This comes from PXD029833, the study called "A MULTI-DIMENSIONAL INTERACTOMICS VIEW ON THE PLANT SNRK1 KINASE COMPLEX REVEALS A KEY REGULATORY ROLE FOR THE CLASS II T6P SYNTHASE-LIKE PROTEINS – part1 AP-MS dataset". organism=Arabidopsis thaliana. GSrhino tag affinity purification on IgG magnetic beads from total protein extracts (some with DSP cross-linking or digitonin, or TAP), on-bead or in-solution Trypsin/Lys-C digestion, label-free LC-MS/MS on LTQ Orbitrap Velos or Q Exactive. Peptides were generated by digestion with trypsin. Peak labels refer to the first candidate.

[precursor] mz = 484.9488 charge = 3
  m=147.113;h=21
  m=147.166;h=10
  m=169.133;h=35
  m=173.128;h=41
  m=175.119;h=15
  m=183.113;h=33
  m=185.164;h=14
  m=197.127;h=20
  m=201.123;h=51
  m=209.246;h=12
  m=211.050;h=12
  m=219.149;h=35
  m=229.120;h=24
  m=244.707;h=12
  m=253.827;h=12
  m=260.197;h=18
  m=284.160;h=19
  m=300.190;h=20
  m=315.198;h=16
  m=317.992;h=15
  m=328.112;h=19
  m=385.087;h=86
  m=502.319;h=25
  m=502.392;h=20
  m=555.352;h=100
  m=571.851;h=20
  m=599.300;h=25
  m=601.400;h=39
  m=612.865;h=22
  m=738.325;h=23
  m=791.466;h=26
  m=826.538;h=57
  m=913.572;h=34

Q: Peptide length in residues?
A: A total of 13 residues.

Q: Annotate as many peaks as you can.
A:
147.113	y1 +K
260.197	y2 +L
502.319	y4 +EI
826.538	y7 +PVK
913.572	y8 +S
555.352	y10++ +PV
612.865	y11++ +D
229.120	b2 +LD
201.123	a2
284.160	PVS internal
328.112	DDP internal

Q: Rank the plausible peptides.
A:
1. LDDPVSPVKEILK (confidence 99%)

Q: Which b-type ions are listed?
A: b2.

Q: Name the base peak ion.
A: The identity of the m/z 555.352 peak is y10++: the last 10 residues (PVSPVKEILK), charge 2+.